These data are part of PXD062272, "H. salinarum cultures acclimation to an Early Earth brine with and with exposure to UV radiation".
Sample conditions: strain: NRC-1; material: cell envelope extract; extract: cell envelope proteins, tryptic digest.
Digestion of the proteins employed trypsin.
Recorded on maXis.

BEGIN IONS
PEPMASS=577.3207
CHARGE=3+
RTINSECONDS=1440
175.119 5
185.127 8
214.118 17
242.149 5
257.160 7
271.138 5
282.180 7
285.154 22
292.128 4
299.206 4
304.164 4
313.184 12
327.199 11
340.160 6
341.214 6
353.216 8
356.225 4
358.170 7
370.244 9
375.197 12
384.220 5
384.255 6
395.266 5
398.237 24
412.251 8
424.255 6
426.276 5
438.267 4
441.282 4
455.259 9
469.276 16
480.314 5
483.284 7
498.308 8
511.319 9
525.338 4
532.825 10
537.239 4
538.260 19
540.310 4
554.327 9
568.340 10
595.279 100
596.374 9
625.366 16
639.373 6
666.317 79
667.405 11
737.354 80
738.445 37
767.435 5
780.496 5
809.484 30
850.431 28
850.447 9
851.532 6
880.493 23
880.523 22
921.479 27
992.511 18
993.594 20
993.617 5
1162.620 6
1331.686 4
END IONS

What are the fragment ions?
175.12: y1 | 185.13: internal AL | 214.12: b3 | 242.15: internal GLA | 257.16: a4 | 285.15: b4 | 292.13: internal AGY | 304.16: y2 | 313.18: internal GLAA | 327.20: internal AAAL | 358.17: y3-17 | 370.24: a5 | 375.20: y3 | 398.24: b5 | 441.28: a6 | 469.28: b6 | 538.26: y4 | 568.34: b7 | 595.28: y5 | 625.37: b8 | 666.32: y6 | 737.35: y7 | 738.45: b9 | 809.48: b10 | 850.45: y8 | 880.52: b11 | 921.48: y9 | 992.51: y10 | 993.62: b12 | 1162.62: y12

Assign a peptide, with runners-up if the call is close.
AAAALAVGLAALAAGYAER - 99%

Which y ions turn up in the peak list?
y1, y2, y3, y4, y5, y6, y7, y8, y9, y10 and y12.

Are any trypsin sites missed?
It has none.

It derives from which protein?
A-type ATP synthase subunit K (atpK, A0A510N8H7), residues 26 to 44.